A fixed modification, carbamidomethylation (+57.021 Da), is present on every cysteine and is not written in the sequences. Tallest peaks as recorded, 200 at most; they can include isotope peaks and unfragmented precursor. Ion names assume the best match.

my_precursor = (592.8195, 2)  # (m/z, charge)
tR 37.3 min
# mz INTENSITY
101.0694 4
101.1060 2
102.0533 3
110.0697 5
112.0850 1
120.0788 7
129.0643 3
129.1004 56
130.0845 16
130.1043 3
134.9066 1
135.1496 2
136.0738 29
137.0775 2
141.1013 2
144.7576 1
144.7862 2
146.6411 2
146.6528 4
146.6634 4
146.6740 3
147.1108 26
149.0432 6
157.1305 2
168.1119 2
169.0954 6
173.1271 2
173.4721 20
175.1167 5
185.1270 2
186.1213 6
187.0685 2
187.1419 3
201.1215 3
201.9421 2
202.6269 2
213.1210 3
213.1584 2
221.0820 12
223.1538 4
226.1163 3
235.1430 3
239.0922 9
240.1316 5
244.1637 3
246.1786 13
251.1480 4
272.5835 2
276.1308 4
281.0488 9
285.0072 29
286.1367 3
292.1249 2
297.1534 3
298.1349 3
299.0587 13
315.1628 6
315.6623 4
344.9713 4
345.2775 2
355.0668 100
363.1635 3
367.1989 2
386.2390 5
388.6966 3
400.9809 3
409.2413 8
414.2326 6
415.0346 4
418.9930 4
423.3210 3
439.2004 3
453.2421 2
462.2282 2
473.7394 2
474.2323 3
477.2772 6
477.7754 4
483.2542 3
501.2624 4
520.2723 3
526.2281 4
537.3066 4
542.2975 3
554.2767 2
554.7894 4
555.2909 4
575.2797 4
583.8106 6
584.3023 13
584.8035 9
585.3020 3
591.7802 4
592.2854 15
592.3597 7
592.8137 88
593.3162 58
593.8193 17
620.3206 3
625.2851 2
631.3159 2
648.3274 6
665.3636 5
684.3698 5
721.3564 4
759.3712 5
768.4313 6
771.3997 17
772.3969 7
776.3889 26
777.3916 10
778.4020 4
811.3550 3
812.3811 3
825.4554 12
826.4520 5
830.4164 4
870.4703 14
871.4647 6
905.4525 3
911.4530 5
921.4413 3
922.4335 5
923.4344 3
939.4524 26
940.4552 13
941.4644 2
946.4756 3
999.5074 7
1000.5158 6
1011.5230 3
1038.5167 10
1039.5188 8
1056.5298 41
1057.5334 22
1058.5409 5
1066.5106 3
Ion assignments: y1 at 147.1108; y2 at 246.1786; y3 at 409.2413; y4 at 537.3066; y5 at 684.3698; y6 at 771.3997; y7 at 870.4703; y8 at 999.5074; y9 at 1056.5298; b2 at 186.1213; b3 at 315.1628; b4 at 414.2326; b5 at 501.2624; b6 at 648.3274; b7 at 776.3889; b7++ at 388.6966; b8 at 939.4524; b9 at 1038.5167; y1-H2O at 129.1004; y1-NH3 at 130.0845; y4-NH3 at 520.2723; b2-H2O at 168.1119; b2-NH3 at 169.0954; b3-H2O at 297.1534; b3-NH3 at 298.1349; b5-H2O at 483.2542; b7-NH3 at 759.3712; b8-H2O at 921.4413; b8-NH3 at 922.4335; a1 at 101.1060; a4 at 386.2390; a8 at 911.4530; parent-H2O++ at 583.8106; parent-NH3++ at 584.3023; parent++ at 592.8137; internal-GE at 187.0685; internal-FQ at 276.1308; internal-GEV at 286.1367; internal-QY at 292.1249; internal-SFQ at 363.1635; internal-VSFQ at 462.2282; internal-SFQY at 526.2281; imm Q at 101.0694; imm E at 102.0533; imm F at 120.0788; imm Y at 136.0738; y1-H2O iso1 at 130.1043; imm Y iso1 at 137.0775; parent-NH3++ iso1 at 584.8035; parent-NH3++ iso2 at 585.3020; parent++ iso1 at 593.3162; parent++ iso2 at 593.8193; y6 iso1 at 772.3969; b7 iso1 at 777.3916; b7 iso2 at 778.4020; b8-NH3 iso1 at 923.4344; b8 iso1 at 940.4552; b8 iso2 at 941.4644; y8 iso1 at 1000.5158; b9 iso1 at 1039.5188; y9 iso1 at 1057.5334; y9 iso2 at 1058.5409
Candidate peptides:
1. KGEVSFQYVK [0.99]
Mods: none
Chemical formula: C55H85N13O16
Calculated mass: 1183.6237 Da
Intensity explained: 62%
Bond coverage: 9 of 9
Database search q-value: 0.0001
Neutral mass: 1183.624 Da

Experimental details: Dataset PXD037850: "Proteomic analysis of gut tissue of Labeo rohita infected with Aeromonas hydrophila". The biological source of the sample is Labeo rohita. Experimental condition: material: intestine tissue; treatment: vehicle (PBS injection); time: 48 hours post infection. Digestion enzyme: trypsin. Precursors were fragmented using HCD; instrument: Orbitrap Fusion.